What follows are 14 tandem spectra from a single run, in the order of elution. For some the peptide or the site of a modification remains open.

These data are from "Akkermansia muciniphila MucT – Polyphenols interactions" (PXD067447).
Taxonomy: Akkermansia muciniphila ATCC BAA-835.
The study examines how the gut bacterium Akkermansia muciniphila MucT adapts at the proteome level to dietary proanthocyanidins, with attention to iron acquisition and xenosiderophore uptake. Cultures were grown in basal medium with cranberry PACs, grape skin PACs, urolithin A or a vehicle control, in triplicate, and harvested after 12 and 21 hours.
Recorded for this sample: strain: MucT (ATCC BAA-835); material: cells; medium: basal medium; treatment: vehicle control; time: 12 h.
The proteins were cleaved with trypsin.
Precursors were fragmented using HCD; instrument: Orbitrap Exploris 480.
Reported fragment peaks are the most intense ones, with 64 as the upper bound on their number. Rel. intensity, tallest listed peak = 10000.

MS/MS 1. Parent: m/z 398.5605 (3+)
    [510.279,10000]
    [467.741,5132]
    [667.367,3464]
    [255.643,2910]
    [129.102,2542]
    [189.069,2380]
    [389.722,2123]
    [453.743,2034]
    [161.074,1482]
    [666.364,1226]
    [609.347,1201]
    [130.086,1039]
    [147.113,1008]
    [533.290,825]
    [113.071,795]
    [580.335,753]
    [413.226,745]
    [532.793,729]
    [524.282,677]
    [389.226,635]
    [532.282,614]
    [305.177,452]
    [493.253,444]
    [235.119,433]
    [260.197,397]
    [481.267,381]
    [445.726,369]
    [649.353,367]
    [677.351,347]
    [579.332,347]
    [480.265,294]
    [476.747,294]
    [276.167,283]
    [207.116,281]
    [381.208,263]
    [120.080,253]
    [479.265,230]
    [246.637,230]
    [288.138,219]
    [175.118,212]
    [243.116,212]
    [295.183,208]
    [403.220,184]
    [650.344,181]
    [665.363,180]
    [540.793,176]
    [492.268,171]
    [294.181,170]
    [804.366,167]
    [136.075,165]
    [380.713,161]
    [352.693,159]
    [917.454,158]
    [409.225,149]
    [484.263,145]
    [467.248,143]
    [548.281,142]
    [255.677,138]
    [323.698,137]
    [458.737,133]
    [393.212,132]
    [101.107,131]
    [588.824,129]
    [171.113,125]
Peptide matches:
  LYRDRTEIK - 99%
Modifications: none
Monoisotopic mass: 1192.6564 Da
From protein: Lipoprotein (Amuc_0700, B2UQ02)
Neutral mass: 1192.660 Da
Labelled peaks: immonium K (101.11), y1-18 (129.10), y1-17 (130.09), immonium Y (136.08), y1 (147.11), y2 (260.20), y5^2 (323.70), b5^2 (352.69), y6^2 (381.21), b6^2 (403.22), b7-18^2 (458.74), b7^2 (467.74), b8^2 (524.28), y8-17^2 (532.28), y8^2 (540.79), b4 (548.28), b7-17 (917.45)
Further peaks fit a co-eluting peptide: GMVPHTR [z=2] - y1 (175.12), b2 (189.07), y2 (276.17), b3 (288.14), y3 (413.23), y4 (510.28), y5 (609.35)

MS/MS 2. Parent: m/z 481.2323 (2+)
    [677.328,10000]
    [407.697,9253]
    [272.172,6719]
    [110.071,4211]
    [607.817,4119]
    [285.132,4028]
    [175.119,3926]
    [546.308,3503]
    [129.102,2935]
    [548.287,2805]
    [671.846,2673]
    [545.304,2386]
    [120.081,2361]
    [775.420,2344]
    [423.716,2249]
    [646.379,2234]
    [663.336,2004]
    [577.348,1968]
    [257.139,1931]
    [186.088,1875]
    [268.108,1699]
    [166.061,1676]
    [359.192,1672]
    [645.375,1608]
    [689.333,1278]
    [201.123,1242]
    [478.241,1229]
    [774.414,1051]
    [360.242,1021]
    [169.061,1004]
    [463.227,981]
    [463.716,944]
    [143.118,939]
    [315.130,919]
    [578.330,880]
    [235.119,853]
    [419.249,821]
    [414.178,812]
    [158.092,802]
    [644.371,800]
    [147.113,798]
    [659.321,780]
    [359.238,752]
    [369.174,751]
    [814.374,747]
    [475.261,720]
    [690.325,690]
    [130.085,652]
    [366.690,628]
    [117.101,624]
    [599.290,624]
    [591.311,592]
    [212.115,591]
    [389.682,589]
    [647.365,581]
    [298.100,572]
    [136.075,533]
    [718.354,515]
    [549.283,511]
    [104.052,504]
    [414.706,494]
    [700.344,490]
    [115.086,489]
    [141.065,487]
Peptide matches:
  FHEELMR - 99%
Modifications: none
Monoisotopic mass: 960.4487 Da
From protein: Thioredoxin domain (Amuc_1841, B2UN47)
Neutral mass: 960.450 Da
Labelled peaks: immonium M (104.05), immonium H (110.07), immonium F (120.08), y1-17 (158.09), y1 (175.12), a2 (257.14), b2 (285.13), y6^2 (407.70), b3 (414.18), y3 (419.25), y4 (548.29), y5-18 (659.32), y5 (677.33)
Further peaks fit a co-eluting peptide: ANEVADAIR [z=2] - b2 (186.09), b3 (315.13), y3 (359.24), y5 (545.30), y6 (644.37)

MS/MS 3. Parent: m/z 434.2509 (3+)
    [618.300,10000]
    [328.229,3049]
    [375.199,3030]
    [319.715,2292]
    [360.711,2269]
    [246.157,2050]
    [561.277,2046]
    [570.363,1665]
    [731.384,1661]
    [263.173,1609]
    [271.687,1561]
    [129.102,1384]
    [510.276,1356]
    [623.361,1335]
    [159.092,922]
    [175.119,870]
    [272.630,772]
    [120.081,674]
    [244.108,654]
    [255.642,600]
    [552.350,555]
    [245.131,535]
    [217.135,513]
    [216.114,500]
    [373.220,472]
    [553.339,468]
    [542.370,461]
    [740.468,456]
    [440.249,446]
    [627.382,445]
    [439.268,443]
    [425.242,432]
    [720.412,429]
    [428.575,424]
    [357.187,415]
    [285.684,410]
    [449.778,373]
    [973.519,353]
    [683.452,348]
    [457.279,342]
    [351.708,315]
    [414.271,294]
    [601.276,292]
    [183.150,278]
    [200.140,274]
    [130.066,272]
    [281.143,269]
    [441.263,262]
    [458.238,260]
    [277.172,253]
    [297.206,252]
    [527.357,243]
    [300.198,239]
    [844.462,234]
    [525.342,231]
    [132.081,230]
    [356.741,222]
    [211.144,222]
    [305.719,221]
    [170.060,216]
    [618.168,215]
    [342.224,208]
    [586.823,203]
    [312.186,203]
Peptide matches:
  KAKEILGWEAR - 99%
Modifications: none
Monoisotopic mass: 1299.7299 Da
From protein: UDP-glucose 4-epimerase (Amuc_1125, B2UR66)
Neutral mass: 1299.731 Da
Labelled peaks: immonium W (159.09), y1 (175.12), b2 (200.14), GW-28 internal (216.11), GW internal (244.11), y2 (246.16), y4-17^2 (272.63), b5-17^2 (277.17), y4^2 (281.14), b5^2 (285.68), b3 (328.23), b6^2 (342.22), y3-18 (357.19), y3 (375.20), p-17^3 (428.58), b4-18 (439.27), b4-17 (440.25), b4 (457.28), a5 (542.37), b5-18 (552.35), b5-17 (553.34), y4 (561.28), b5 (570.36), y10^2 (586.82), y5-17 (601.28), y5 (618.30), b6 (683.45), y6 (731.38), b7 (740.47), y7 (844.46), y8 (973.52)

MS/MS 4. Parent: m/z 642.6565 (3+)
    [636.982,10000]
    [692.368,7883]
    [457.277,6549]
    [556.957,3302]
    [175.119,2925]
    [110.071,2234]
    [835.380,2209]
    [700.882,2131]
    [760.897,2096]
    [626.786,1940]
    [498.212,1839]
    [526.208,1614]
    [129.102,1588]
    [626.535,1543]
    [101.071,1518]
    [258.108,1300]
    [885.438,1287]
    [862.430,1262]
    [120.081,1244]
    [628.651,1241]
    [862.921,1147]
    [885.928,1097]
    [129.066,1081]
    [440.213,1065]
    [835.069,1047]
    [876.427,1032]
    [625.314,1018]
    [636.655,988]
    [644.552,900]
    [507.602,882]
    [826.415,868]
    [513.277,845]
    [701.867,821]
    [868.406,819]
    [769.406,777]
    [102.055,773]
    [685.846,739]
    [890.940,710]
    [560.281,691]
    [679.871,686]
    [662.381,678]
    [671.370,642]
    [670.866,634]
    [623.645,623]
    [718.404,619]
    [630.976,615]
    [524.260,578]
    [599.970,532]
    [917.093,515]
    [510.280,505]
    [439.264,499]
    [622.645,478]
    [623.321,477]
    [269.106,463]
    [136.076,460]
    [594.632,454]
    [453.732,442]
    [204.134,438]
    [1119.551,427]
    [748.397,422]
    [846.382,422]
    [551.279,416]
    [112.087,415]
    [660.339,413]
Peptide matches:
  GAEMHPQRIPREYWR - 99%
Modifications: none
Monoisotopic mass: 1924.9479 Da
From protein: Beta-galactosidase (Amuc_0771, B2UQ71)
Neutral mass: 1924.948 Da
Labelled peaks: a2 (101.07), immonium E (102.06), immonium H (110.07), immonium R-17 (112.09), b2 (129.07), immonium Y (136.08), y1 (175.12), b3 (258.11), MH internal (269.11), y6^2 (453.73), a5 (498.21), y7^2 (510.28), y3 (524.26), b5 (526.21), y12^3 (556.96), y13^3 (599.97), y14^3 (623.65), p-18^3 (636.66), p-17^3 (636.98), y10-17^2 (692.37), y10^2 (700.88), y11-17^2 (760.90), y11^2 (769.41), y12-17^2 (826.42), b14^2 (876.43), y13-17^2 (890.94)

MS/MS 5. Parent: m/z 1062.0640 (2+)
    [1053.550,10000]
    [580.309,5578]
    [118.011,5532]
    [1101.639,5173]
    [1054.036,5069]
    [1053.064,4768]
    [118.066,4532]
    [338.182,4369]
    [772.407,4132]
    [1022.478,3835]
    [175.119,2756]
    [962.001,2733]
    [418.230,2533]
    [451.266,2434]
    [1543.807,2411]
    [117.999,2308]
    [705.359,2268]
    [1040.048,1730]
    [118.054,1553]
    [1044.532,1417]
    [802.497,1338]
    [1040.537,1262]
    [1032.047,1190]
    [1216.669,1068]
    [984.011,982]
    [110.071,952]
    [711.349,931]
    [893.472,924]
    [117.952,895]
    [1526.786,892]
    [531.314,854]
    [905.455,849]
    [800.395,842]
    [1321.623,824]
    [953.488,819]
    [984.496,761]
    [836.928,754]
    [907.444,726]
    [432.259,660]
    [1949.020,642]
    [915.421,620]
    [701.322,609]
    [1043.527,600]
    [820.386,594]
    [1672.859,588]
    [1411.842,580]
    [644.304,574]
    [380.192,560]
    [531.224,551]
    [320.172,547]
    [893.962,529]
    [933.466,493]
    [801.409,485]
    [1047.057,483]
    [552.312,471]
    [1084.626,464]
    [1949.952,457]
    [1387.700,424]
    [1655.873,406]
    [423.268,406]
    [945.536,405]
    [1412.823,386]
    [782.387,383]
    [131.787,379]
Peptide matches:
  SLHIEPTEDAVETLRKER - 99%
Modifications: none
Monoisotopic mass: 2122.1018 Da
From protein: PA14 domain-containing protein (Amuc_1246, B2URI6)
Neutral mass: 2122.113 Da
Labelled peaks: immonium H (110.07), y1 (175.12), b3-18 (320.17), b3 (338.18), HIE internal (380.19), a4 (423.27), y3 (432.26), b4 (451.27), a5 (552.31), b5 (580.31), y13^2 (772.41), y6 (802.50), y14^2 (836.93), y15^2 (893.47), b8 (907.44), y16-17^2 (953.49), y16^2 (962.00), b9 (1022.48), p-17^2 (1053.55), y9 (1101.64), y10 (1216.67), b12 (1321.62), y13-17 (1526.79), y13 (1543.81), y14 (1672.86)

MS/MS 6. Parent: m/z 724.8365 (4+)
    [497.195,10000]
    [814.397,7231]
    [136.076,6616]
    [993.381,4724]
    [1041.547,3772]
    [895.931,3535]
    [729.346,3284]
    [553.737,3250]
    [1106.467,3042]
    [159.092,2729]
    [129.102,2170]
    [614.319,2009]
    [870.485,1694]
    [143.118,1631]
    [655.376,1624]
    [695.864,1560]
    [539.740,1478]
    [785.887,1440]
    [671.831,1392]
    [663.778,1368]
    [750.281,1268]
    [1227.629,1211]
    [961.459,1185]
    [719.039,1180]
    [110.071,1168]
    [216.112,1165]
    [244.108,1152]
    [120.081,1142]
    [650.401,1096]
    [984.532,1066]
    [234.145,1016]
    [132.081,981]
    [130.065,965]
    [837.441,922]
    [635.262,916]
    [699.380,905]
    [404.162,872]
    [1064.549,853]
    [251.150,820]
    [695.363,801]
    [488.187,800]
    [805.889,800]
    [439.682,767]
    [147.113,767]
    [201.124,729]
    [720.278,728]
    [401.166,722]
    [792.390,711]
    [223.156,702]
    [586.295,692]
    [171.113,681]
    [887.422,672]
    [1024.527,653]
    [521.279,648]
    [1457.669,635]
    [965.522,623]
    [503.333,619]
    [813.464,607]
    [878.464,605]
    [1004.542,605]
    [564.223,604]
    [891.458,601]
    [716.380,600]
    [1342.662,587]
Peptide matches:
  GWSHHDSADLYGIDDWGNGYFRISK - 99%
Modifications: none
Monoisotopic mass: 2895.3001 Da
From protein: Biosynthetic arginine decarboxylase (speA, B2UM33)
Neutral mass: 2895.317 Da
Labelled peaks: immonium H (110.07), immonium F (120.08), y1-18 (129.10), immonium Y (136.08), GI-28 internal (143.12), y1 (147.11), immonium W (159.09), GI internal (171.11), IS internal (201.12), a2 (216.11), y2 (234.15), b2 (244.11), GIDD internal (401.17), b7^2 (404.16), b8^2 (439.68), b9-18^2 (488.19), b9^2 (497.20), y4 (503.33), y9^2 (521.28), b10^2 (553.74), y10^2 (614.32), y5 (650.40), b12^2 (663.78), y11^2 (671.83), y12^2 (729.35), y13^2 (785.89), y14-17^2 (805.89), y6 (813.46), y14^2 (814.40), y7 (870.49), y15-17^2 (887.42), y15^2 (895.93), y8 (984.53), b9 (993.38), y9-17 (1024.53), y9 (1041.55), b10 (1106.47), y10 (1227.63), y11 (1342.66)

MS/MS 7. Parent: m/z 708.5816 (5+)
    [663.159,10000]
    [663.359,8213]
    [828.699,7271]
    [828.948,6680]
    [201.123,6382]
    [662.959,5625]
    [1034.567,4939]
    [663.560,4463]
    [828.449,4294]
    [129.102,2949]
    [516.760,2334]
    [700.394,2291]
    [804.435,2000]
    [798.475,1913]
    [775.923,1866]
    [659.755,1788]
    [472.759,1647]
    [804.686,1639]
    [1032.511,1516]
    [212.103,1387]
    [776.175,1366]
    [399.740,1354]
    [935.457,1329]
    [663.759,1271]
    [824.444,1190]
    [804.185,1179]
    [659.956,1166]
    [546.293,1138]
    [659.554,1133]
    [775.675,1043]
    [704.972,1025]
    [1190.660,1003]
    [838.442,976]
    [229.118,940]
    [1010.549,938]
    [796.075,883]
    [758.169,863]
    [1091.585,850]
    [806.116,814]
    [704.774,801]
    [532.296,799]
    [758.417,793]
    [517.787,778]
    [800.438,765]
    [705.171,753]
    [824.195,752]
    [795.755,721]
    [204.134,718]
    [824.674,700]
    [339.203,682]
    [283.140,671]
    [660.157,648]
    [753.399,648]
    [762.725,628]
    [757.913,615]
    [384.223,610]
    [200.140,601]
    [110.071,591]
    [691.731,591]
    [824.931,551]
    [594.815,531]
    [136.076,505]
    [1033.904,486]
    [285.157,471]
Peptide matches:
  DIPNAGDEALKNLDHDGVIRIGAEVKPGDILVGK - 60%
  another sequence or form - 40%
Neutral mass: 3537.872 Da
Labelled peaks: immonium H (110.07), y1-18 (129.10), a2 (201.12), y2 (204.13), b2 (229.12), y8^2 (399.74), y32^5 (662.96), y32^5 M+1 (663.16), y32^5 M+2 (663.36), y32^5 M+3 (663.56), y20^3 (691.73), p-18^5 (704.97), p-17^5 (705.17), b23^3 (795.76), y8 (798.48), y30^3 (1033.90)
Further peaks fit a co-eluting peptide: QVGVPAIVVYMNK [z=2] - b3 (285.16), b4 (384.22), y6 (753.40), y9 (1034.57), y11 (1190.66)

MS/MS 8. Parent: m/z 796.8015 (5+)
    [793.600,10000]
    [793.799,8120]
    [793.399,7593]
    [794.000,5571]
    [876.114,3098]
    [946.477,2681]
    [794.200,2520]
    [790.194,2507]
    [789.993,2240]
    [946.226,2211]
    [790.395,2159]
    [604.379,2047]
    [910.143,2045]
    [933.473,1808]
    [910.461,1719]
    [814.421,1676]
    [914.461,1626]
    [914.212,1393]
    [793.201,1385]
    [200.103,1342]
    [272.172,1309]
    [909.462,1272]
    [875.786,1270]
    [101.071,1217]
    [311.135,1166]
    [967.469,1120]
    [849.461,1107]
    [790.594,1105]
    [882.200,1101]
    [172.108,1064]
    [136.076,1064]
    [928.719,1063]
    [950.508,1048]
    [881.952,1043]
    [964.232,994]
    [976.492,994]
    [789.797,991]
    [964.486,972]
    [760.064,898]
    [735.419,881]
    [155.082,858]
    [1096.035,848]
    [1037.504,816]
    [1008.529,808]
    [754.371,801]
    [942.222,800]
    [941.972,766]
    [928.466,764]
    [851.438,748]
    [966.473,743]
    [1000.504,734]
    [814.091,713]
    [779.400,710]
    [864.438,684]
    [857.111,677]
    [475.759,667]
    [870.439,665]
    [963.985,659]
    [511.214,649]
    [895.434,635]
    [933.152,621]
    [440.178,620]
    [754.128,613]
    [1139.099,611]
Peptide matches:
  QAQEAVREAAEATGQYYVNHRWLGGMLTNMSTIRK - 90%
Modifications: none
Monoisotopic mass: 3978.9581 Da
From protein: Small ribosomal subunit protein uS2 (rpsB, B2UPX6)
Neutral mass: 3978.971 Da
Labelled peaks: a1 (101.07), immonium Y (136.08), a2 (172.11), b2 (200.10), b3-17 (311.14), b4-17 (440.18), y8^2 (475.76), b5-17 (511.21), y5 (604.38), y6 (735.42), p-18^5 (793.20), p-17^5 (793.40), p-17^5 M+1 (793.60), p-17^5 M+2 (793.80), p-17^5 M+3 (794.00), y20^3 (814.09), y20^3 M+1 (814.42), y7 (849.46), y22^3 (875.79), y22^3 M+1 (876.11), b8-17 (895.43), y23^3 (909.46), y24^3 (933.15), y8-17 (933.47), y8 (950.51), b9-17 (966.47), b10-17 (1037.50), y19^2 (1139.10)

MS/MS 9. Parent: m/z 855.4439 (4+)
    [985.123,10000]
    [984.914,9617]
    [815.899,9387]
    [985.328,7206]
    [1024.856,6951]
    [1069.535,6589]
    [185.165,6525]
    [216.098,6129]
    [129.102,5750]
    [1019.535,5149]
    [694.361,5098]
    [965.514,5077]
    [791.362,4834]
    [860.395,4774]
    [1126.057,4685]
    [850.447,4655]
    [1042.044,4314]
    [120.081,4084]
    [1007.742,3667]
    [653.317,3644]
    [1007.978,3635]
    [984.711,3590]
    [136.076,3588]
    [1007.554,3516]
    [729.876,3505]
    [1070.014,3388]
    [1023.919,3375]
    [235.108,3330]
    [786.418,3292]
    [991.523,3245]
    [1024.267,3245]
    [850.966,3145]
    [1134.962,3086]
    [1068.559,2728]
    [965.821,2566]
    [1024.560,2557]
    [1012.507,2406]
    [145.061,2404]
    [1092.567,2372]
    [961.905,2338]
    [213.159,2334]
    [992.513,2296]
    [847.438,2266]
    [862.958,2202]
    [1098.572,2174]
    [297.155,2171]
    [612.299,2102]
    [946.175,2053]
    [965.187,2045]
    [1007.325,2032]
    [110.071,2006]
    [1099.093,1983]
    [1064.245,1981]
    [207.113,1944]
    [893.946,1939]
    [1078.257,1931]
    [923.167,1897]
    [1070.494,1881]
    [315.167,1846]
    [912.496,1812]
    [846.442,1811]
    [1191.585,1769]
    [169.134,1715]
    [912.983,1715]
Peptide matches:
  SGAFYQNDRAIITSAVGHLLEQKKPMTEEGK - 90%
Modifications: none
Monoisotopic mass: 3417.7351 Da
From protein: DNA topoisomerase (Amuc_0898, B2UQJ6)
Neutral mass: 3417.746 Da
Labelled peaks: immonium H (110.07), immonium F (120.08), y1-18 (129.10), immonium Y (136.08), b2 (145.06), b3 (216.10), y3-18 (315.17), b11^2 (612.30), y7 (791.36), y15^2 (862.96), y16^2 (912.50), y26^3 (965.19), y26^3 M+1 (965.51), y18^2 (991.52), b19-18^2 (992.51), y27^3 (1019.54), y19^2 (1042.04), y28^3 (1068.56)

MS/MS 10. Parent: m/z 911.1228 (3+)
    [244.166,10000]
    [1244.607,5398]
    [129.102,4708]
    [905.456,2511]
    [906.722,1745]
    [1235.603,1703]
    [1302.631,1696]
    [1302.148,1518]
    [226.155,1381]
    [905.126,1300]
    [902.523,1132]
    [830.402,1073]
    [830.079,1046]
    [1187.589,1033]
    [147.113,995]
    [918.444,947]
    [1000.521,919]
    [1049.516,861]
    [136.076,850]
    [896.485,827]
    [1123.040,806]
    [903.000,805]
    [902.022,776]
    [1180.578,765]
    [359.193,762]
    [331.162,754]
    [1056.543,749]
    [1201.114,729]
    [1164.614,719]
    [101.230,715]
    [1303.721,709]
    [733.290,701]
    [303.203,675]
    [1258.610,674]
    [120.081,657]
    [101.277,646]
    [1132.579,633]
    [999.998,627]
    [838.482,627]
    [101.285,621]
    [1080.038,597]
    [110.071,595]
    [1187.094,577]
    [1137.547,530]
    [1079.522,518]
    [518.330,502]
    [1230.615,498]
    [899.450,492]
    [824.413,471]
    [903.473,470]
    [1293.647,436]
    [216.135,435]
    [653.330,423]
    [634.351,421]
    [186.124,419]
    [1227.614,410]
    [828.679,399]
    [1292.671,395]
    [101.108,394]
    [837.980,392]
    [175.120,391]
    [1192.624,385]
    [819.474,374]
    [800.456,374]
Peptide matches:
  KSDGTEDSYILQRINDYVFKDPK - 90%
Modifications: none
Monoisotopic mass: 2730.3501 Da
From protein: Aminoglycoside phosphotransferase (Amuc_0729, B2UQ31)
Neutral mass: 2730.347 Da
Labelled peaks: a1 (101.11), immonium F (120.08), y1-18 (129.10), immonium Y (136.08), y1 (147.11), b2 (216.14), y2-18 (226.16), y2 (244.17), b3 (331.16), y3 (359.19), y5 (634.35), b7 (733.29), y7 (896.49), p-18^3 (905.13), p-17^3 (905.46), b16^2 (918.44), b18^2 (1049.52), b19^2 (1123.04), b20^2 (1187.09), b20^2 M+1 (1187.59), y20^2 (1201.11), b21-18^2 (1235.60), b21^2 (1244.61), y21^2 (1258.61), y22-17^2 (1293.65), y22^2 (1302.15)

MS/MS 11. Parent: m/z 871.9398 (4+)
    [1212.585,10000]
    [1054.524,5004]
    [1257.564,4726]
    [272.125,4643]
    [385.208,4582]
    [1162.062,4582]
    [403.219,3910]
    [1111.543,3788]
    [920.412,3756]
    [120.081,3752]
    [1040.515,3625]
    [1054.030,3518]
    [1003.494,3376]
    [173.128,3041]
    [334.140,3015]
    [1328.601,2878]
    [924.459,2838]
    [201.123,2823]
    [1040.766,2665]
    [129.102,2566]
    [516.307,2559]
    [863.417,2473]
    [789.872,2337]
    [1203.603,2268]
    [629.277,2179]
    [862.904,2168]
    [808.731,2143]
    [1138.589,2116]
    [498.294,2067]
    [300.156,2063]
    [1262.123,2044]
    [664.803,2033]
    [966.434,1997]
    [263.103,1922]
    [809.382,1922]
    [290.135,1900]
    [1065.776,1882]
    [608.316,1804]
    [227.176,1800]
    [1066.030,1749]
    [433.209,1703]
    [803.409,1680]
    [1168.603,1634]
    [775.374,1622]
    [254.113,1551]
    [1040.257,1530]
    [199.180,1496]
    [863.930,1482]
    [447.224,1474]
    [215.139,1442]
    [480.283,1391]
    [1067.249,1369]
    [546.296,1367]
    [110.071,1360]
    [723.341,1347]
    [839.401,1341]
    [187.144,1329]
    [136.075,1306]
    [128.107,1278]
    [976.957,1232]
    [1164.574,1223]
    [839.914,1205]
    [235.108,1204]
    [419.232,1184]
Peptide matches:
  TSTIILADFVTTDTGTGIVHIAPGHGADDYNVGR - 99%
Modifications: none
Monoisotopic mass: 3483.7270 Da
From protein: Isoleucine--tRNA ligase (ileS, B2UM84)
Neutral mass: 3483.730 Da
Labelled peaks: immonium H (110.07), immonium F (120.08), immonium Y (136.08), VT-28 internal (173.13), TI-28 internal (187.14), II-28 internal (199.18), VT internal (201.12), TI internal (215.14), II internal (227.18), DF-28 internal (235.11), DF internal (263.10), b3-18 (272.13), b3 (290.14), LAD internal (300.16), ADF internal (334.14), b4-18 (385.21), b4 (403.22), ADFV internal (433.21), LADF internal (447.22), b5-18 (498.29), b5 (516.31), y5 (608.32), y12^2 (629.28), y13^2 (664.80), y6 (723.34), y15^2 (789.87), y24^3 (808.73), y16^2 (839.40), y18^2 (924.46), y9 (966.43), y20^2 (1003.49), y21^2 (1054.03), y21^2 M+1 (1054.52), y22^2 (1111.54), y23^2 (1162.06), y24^2 (1212.59), y12 (1257.56), y25^2 (1262.12), y13 (1328.60)

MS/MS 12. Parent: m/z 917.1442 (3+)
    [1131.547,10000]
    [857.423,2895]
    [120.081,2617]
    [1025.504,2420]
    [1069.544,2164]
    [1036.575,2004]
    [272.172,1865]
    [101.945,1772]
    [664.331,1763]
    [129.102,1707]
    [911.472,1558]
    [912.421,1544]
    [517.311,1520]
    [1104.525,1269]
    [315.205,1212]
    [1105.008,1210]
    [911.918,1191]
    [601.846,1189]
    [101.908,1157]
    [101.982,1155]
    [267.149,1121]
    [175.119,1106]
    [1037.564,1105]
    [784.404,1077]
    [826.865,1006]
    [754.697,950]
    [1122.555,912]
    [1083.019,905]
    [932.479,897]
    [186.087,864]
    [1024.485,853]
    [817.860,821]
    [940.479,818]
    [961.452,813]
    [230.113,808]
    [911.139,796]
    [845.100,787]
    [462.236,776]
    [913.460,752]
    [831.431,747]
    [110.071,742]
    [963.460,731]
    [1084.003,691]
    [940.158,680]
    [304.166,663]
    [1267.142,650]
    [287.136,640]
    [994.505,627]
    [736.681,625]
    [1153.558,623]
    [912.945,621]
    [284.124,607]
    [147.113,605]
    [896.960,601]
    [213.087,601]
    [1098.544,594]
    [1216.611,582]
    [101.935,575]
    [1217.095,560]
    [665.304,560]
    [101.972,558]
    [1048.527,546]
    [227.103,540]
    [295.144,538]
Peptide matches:
  GLLDRVGLPDSAIDRFPFEFSGGQR - 90%
Modifications: none
Monoisotopic mass: 2748.3984 Da
From protein: Oligopeptide/dipeptide ABC transporter, ATPase subunit (Amuc_1851, B2UN54)
Neutral mass: 2748.411 Da
Labelled peaks: immonium F (120.08), y1 (175.12), y11^2 (664.33), y15^2 (857.42), p-18^3 (911.14), p-17^3 (911.47), y17^2 (963.46), y9 (1024.49), b10 (1036.58), y19^2 (1048.53)

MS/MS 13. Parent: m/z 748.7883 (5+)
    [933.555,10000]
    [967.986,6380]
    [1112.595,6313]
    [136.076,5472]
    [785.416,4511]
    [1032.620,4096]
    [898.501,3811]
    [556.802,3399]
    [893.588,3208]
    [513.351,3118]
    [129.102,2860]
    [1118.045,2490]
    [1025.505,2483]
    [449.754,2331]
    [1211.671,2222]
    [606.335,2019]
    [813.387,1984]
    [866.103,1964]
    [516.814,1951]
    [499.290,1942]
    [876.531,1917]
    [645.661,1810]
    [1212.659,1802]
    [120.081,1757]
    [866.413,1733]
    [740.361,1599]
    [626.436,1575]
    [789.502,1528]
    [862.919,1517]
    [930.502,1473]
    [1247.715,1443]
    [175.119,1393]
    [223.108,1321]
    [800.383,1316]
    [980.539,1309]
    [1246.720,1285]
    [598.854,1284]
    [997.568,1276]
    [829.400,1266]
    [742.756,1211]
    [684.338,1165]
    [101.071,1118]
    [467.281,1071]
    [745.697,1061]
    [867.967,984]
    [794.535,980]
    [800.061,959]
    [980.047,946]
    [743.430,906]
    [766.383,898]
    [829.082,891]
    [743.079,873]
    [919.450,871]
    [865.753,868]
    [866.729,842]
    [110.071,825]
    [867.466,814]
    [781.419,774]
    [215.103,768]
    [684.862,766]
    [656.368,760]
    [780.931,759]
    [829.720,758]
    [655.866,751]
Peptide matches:
  APIKLITGVYAQSYGQDPLVEEVRKMTDDFAER - 90%
Modifications: none
Monoisotopic mass: 3738.8927 Da
From protein: methylmalonyl-CoA mutase (Amuc_1983, B2UNS8)
Neutral mass: 3738.905 Da
Labelled peaks: immonium Q (101.07), immonium F (120.08), immonium Y (136.08), y1 (175.12), y16^3 (645.66), y11^2 (684.34), y12-17^2 (740.36), y19^3 (745.70), y20^3 (800.06), y13^2 (813.39), y14^2 (862.92), b9 (893.59), y15^2 (919.45), y16^2 (967.99), y17^2 (1025.51), y19^2 (1118.05)
Further peaks fit a co-eluting peptide: RVLEATDIVDVVGSYLPLKR [z=3] - y4 (513.35), y5 (626.44), b7 (785.42), y6 (789.50), y7 (876.53), b8 (898.50), y8 (933.56), b9 (997.57), y9 (1032.62), b10 (1112.60), b11 (1211.67), y11 (1246.72)

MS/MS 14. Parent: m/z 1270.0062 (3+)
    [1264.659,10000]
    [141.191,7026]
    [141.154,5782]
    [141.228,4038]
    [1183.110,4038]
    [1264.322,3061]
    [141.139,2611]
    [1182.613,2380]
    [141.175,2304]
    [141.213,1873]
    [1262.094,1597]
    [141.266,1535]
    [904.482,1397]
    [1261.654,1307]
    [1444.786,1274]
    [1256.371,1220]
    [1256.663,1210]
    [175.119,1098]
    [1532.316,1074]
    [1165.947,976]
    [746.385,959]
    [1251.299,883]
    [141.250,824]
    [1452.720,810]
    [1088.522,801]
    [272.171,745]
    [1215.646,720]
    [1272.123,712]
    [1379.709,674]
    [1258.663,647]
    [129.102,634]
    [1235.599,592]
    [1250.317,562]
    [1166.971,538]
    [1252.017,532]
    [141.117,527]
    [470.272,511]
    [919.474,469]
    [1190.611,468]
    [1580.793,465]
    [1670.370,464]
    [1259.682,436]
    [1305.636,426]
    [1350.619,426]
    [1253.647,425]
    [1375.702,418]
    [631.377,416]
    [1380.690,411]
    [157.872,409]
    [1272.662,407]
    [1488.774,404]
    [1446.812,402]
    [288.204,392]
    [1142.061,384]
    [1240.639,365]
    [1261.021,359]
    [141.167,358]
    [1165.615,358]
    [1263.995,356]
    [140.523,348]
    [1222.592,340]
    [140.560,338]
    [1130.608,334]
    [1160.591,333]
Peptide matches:
  LAERFESLLAKADAWVAEKGSRPMVFFANMGPLR - 60%
  another sequence or form - 40%
Neutral mass: 3806.997 Da
Labelled peaks: y1 (175.12), y2 (288.20), b4 (470.27), b6 (746.39), y16^2 (904.48), b10 (1130.61), y31^3 (1165.62), y31^3 M+1 (1165.95), y21^2 (1182.61), y21^2 M+1 (1183.11), p-18^3 (1264.00), p-17^3 (1264.32), p-17^3 M+1 (1264.66), y12 (1379.71), b13 (1444.79)
Further peaks fit a co-eluting peptide: AWNLCDEKKFDEAMEVLTELR [z=2] - y5 (631.38), b9 (1088.52), y10 (1190.61), y11 (1305.64), b11 (1350.62), y13 (1580.79)